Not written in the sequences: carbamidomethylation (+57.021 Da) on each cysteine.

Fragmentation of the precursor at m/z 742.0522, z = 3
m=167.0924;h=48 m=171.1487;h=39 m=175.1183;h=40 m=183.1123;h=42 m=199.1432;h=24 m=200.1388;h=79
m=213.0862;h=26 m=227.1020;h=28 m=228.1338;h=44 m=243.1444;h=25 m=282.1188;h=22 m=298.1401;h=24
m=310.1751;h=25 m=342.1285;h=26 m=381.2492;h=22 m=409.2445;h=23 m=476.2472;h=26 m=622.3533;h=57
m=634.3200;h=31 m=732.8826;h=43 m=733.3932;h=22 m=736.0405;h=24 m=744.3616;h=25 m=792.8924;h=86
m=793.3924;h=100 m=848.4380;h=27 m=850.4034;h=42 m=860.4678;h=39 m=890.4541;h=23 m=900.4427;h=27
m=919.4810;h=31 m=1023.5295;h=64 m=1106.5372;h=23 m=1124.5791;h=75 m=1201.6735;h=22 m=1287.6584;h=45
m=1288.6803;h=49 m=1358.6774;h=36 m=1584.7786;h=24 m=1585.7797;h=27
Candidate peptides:
1. QVVVVDPEAYTYDEEVIKK - very high, 99%
Modified residues: none | Monoisotopic mass: 2223.1311 Da | Mass error: +1.7 ppm | Matched intensity: 66% | Bond coverage: 8 of 18 | Neutral mass: 2223.135 Da | Order taken from the database: Q1-V2, A9-Y10, D13-K19
Peak annotations: y7 (860.4678), y8 (1023.5295), y9 (1124.5791), y11 (1358.6774), y12(2+) (744.3616), y13 (1584.7786), y13(2+) (792.8924), y14(2+) (850.4034), b2 (228.1338), b3-NH3 (310.1751), b4-NH3 (409.2445), b6-H2O (622.3533), b8-H2O (848.4380), b9-H2O (919.4810), a2 (200.1388), prec-H2O(3+) (736.0405), int(VV-CO) (171.1487), int(VV) (199.1432), int(DP) (213.0862), int(PE) (227.1020), int(PEA) (298.1401), int(DPE) (342.1285), y13(2+) iso1 (793.3924), y13 iso1 (1585.7797)

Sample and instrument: The sample originates from Arabidopsis thaliana. The study determines the structure and flexibility of the plant TPLATE endocytic complex by integrative structural approaches including crosslinking mass spectrometry. Cleavage enzyme: trypsin.